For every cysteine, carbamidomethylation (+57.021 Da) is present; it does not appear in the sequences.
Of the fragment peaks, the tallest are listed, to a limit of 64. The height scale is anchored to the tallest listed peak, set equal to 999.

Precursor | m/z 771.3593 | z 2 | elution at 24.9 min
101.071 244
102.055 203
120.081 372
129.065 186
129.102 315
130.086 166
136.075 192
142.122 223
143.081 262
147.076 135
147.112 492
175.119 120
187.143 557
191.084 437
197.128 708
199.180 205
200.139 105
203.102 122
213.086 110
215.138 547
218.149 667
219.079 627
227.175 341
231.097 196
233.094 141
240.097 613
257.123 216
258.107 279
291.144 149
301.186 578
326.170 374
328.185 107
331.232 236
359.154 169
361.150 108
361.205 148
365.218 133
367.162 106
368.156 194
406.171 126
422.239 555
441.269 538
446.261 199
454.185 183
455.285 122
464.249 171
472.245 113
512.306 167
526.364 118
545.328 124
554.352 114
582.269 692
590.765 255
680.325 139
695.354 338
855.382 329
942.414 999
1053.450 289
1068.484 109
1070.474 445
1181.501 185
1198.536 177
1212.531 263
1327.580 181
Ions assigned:
147.11 y1 +K
218.15 y2 +A
365.22 y3 +F
422.24 y4 +G
582.27 y5 +C
695.35 y6 +L
855.38 y7 +C
942.41 y8 +S
1070.47 y9 +Q
1198.54 y10 +Q
1327.58 y11 +E
215.14 b2 +LT
129.10 y1-18
130.09 y1-17
200.14 y2-18
1053.45 y9-17
1181.50 y10-17
590.77 y10-18(2+)
197.13 b2-18
326.17 b3-18
187.14 a2
203.10 int. TE-28
213.09 int. TE-18
231.10 int. TE
240.10 int. EQ-18
257.12 int. QQ
258.11 int. EQ
359.15 int. TEQ
361.15 int. SCL
101.07 imm. Q
102.06 imm. E
120.08 imm. F
Best match: LTEQQSCLCGFAK - high
Modifications: only the fixed ones
Elemental formula: C64H104N18O22S2
Theoretical neutral mass: 1540.7014 Da
Precursor mass error: +1.7 ppm
Explained intensity: 62%
Precursor neutral mass: 1540.704 Da
Order not fixed by the main ion series: L1-T2
Apparently also in the isolation window: SMLGSDSSVTDYPGK [z=2] - b2 219.08, y3 301.19, y4 464.25, y6 680.33, y10 1068.48, y12 1212.53

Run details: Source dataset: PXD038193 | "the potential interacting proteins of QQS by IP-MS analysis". Taxonomy: Arabidopsis thaliana. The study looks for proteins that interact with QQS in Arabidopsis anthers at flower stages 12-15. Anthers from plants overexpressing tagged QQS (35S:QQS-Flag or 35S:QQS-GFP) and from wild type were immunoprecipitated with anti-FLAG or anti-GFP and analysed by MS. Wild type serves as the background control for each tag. Experimental condition: material: anthers; time: flower stage 12-15; genotype: QQS overexpression (35S:QQS-Flag); extract: anti-FLAG immunoprecipitation. Digestion: trypsin. The measurements used LTQ as the mass spectrometer and HCD for fragmentation.